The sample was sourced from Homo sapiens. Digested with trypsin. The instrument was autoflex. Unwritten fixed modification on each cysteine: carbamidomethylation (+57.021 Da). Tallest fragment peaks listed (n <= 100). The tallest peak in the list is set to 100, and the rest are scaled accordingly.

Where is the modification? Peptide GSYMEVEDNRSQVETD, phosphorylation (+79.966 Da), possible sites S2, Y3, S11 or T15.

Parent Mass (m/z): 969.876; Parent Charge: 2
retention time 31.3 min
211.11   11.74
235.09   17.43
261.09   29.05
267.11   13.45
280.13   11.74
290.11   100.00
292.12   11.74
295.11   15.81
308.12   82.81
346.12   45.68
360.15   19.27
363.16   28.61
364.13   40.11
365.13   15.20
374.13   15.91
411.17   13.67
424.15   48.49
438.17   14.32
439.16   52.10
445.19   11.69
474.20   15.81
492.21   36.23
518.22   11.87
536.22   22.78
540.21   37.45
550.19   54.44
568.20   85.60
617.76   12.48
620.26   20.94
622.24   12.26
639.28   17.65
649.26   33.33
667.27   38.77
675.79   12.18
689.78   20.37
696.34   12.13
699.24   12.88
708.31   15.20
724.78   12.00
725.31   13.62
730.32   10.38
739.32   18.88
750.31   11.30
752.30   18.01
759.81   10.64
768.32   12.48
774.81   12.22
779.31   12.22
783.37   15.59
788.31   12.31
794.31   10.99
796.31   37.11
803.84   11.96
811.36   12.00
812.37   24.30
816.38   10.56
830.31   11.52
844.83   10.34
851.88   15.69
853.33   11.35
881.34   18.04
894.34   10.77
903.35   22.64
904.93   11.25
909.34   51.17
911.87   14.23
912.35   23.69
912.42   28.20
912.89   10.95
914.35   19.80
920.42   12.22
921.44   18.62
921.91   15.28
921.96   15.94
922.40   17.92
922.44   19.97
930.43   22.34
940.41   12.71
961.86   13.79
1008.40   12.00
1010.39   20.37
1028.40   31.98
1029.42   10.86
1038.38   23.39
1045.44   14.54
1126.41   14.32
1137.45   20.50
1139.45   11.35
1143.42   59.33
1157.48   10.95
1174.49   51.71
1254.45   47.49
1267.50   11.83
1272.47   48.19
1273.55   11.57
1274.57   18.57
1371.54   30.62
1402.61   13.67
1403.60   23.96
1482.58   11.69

With the modification at S11, the peptide reads GSYMEVEDNRS(+79.97)QVETD. The observation of y(2) at 235.09, y(3) at 364.13 and b(13) 2+ at 788.31 is consistent with S11 and inconsistent with T15. The assignment to S11 agrees with b(3) at 308.12, b(5) at 568.20 and y(9) at 1143.42, while the assignment to Y3 does not. Placement on S11 fits b(3) at 308.12, b(5) at 568.20 and y(9) at 1143.42; placement on S2 does not.

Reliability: 99%
Labelled peaks:
y(2)	235.09
internal-ME	261.09
a(3)	280.13
b(3)-H2O	290.11
internal-YM	295.11
b(3)	308.12
y(3)-H2O	346.12
internal-MEV	360.15
y(3)	364.13
a(4)	411.17
internal-YME	424.15
b(4)	439.16
y(4)-H2O	445.19
b(5)-H2O	550.19
b(5)	568.20
a(6)	639.28
b(6)-H2O	649.26
b(6)	667.27
b(12)-H3PO4 2+	689.78
b(13)-H3PO4 2+	739.32
a(7)	768.32
b(13)-H2O 2+	779.31
b(13) 2+	788.31
b(7)	796.31
b(14)-H3PO4 2+	803.84
y(7)-H3PO4	816.38
b(15)-H2O 2+	894.34
b(15) 2+	903.35
y(7)	914.35
y(8)-H3PO4	930.43
y(8)-H2O	1010.39
y(8)	1028.40
y(9)-H3PO4	1045.44
y(9)-NH3	1126.41
y(9)	1143.42
y(10)-H3PO4	1174.49
y(10)-H2O	1254.45
y(10)	1272.47
y(11)-H3PO4	1273.55
y(11)	1371.54
y(12)-H3PO4	1402.61
y(12)-H2O	1482.58